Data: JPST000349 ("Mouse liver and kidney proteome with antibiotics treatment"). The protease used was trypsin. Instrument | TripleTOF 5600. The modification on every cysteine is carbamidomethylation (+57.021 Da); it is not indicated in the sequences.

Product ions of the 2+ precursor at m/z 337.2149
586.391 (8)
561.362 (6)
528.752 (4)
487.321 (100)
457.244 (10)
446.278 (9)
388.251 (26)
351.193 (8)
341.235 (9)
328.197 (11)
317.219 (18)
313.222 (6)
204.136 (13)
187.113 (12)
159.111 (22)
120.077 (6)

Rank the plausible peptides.
SVVALGK (0.99)

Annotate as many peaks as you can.
487.321: y5+
388.251: y4+
159.111: a2+
317.219: y3+
204.136: y2+
586.391: y6+

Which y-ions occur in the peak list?
y2, y3, y4, y5 and y6.